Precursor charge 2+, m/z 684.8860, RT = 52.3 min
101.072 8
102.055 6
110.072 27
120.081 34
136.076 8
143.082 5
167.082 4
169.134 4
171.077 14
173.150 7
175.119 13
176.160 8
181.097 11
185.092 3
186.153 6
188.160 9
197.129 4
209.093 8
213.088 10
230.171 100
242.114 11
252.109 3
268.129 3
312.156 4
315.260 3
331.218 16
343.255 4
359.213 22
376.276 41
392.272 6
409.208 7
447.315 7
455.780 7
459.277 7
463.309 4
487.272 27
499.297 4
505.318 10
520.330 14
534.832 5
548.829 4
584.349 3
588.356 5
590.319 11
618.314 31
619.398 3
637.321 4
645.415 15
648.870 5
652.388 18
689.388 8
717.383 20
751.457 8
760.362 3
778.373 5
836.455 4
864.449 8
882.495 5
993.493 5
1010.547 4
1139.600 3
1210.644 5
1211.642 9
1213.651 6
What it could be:
* (+229.16)-EQMVFEK(+229.16) (confidence 0.99)
Molecular formula: C56[13C]8H103N11[15N]2O17S; Calculated monoisotopic mass: 1367.7525 Da; Precursor error: +3.6 ppm; Explained intensity: 57%; Cleavages seen: 6 of 6; Taxon: Mus musculus
Fragment assignments: 376.276 is y1 | 505.318 is y2 | 652.388 is y3 | 751.457 is y4 | 882.495 is y5 | 1010.547 is y6 | 359.213 is b1 | 487.272 is b2 | 618.314 is b3 | 717.383 is b4 | 864.449 is b5 | 993.493 is b6 | 331.218 is a1 | 459.277 is a2 | 590.319 is a3 | 689.388 is a4 | 836.455 is a5 | 101.072 is immonium Q | 102.055 is immonium E | 120.081 is immonium F | 230.171 is cleaved tag

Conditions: In terms of species, the sample is from Mus musculus. The digesting enzyme was trypsin. Acquisition instrument: Q Exactive HF.